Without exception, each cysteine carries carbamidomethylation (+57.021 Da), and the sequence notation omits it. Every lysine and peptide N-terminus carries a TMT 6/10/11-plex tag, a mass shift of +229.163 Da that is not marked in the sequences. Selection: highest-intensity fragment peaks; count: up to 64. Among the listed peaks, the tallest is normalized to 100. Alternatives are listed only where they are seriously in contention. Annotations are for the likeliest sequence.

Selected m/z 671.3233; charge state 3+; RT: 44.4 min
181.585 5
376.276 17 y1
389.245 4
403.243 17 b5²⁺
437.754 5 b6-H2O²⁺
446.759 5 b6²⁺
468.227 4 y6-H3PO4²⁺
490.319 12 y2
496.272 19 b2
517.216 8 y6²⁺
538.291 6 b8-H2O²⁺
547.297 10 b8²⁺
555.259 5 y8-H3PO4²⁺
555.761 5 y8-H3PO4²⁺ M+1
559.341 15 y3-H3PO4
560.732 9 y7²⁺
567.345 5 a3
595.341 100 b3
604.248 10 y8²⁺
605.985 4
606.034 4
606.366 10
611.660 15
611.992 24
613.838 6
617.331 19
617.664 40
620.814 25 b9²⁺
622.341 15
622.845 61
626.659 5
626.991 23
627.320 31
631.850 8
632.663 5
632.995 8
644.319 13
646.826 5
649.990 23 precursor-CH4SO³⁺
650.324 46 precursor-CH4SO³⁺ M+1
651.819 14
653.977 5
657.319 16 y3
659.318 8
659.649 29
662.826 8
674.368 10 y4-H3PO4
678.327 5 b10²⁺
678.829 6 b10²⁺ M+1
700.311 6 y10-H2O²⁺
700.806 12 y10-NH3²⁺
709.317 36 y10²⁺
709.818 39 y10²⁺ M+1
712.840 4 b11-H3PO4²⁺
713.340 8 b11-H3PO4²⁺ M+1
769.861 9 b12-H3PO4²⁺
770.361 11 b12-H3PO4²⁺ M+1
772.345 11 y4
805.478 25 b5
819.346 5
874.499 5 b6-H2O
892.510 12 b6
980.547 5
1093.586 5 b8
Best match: EHVPLSSNM[+15.9949]DS[+79.9663]NK
P(correct): 99%
Modifications: oxidation on M9 and phosphorylation on S11; Share of listed intensity explained: 60%; Cleavages seen: 10 of 12; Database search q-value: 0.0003; From protein: J domain-containing protein (PF3D7_1142100, Q8IHU4); Protein positions: 1803-1815; Taxon: Plasmodium falciparum

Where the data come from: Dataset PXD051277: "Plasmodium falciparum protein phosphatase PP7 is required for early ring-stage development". The sample comes from Plasmodium falciparum 3D7. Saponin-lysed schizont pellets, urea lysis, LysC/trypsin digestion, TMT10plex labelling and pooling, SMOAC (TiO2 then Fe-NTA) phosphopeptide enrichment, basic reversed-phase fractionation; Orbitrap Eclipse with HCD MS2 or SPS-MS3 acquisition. Experimental condition: strain: 3D7 DiCre PP7-HA:loxP; material: schizonts (saponin-lysed parasite pellet); medium: RPMI 1640 with Albumax II in human erythrocytes; extract: SMOAC phosphopeptide enrichment, basic reversed-phase fractionation; tmt channels: vehicle (DMSO) vs rapamycin-induced PP7 disruption, 5 each; fraction: fraction 4. Cleavage enzyme: trypsin. Instrument: Orbitrap Eclipse, CID.